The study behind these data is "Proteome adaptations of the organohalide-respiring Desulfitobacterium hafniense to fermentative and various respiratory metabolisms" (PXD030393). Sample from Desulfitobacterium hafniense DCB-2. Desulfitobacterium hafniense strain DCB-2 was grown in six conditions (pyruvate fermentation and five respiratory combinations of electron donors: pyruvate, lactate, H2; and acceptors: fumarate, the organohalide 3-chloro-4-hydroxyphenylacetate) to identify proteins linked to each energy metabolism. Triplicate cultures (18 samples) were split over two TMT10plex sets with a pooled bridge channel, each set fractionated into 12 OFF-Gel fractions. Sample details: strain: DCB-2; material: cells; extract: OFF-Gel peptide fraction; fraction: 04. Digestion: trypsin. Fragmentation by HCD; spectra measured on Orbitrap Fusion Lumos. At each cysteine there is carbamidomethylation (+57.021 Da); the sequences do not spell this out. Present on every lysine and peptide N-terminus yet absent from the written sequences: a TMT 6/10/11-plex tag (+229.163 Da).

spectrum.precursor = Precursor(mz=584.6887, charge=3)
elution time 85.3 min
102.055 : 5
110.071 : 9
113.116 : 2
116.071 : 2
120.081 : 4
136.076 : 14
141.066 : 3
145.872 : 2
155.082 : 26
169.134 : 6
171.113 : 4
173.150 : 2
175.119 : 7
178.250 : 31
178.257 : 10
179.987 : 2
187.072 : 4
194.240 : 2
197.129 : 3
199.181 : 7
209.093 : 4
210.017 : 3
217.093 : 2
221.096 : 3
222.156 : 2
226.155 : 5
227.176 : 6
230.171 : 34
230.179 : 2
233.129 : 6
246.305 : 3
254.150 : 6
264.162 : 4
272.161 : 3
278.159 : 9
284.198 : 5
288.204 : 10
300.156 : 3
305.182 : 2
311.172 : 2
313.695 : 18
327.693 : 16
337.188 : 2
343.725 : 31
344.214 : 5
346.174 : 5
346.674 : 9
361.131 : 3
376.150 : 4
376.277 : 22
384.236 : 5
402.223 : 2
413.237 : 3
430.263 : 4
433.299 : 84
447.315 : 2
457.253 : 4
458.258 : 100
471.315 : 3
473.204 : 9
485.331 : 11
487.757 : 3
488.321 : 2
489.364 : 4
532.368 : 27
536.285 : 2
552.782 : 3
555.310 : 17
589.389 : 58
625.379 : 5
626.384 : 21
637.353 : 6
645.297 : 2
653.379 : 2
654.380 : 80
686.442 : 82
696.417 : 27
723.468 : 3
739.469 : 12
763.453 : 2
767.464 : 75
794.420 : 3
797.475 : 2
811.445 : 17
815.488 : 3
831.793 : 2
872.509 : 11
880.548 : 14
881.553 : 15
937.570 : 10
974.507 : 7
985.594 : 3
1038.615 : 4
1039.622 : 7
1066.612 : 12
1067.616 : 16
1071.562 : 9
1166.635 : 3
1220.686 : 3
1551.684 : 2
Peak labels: 376.277 = y1 +K | 433.299 = y2 +G | 532.368 = y3 +V | 589.389 = y4 +G | 686.442 = y5 +P | 343.725 = y5^2+ | 815.488 = y6 +E | 872.509 = y7 +G | 985.594 = y8 +I | 344.214 = b1 +N | 458.258 = b2 +N | 555.310 = b3 +P | 654.380 = b4 +V | 767.464 = b5 +L | 880.548 = b6 +I | 937.570 = b7 +G | 1066.612 = b8 +E | 1220.686 = b10 +PG | 797.475 = y6-H2O | 696.417 = y12-NH3^2+ | 637.353 = b4-NH3 | 430.263 = a2 | 626.384 = a4 | 739.469 = a5 | 1038.615 = a8 | 155.082 = int(PG) | 169.134 = int(PV-CO) | 171.113 = int(IG) | 187.072 = int(GE) | 197.129 = int(PV) | 199.181 = int(LI-CO) | 227.176 = int(LI) | 254.150 = int(PGV) | 284.198 = int(LIG) | 300.156 = int(IGE) | 311.172 = int(NPV) | 102.055 = immonium E | 230.171 = tag ion | 881.553 = b6 isotope
Putative peptide: NNPVLIGEPGVGK
ID confidence: very high, 99%
Could also be: none in contention
Modifications: only the fixed ones; Chemical formula: C73[13C]8H136N18[15N]2O22; Calculated monoisotopic mass: 1751.0347 Da; Precursor error: +5.4 ppm; Explained intensity: 71%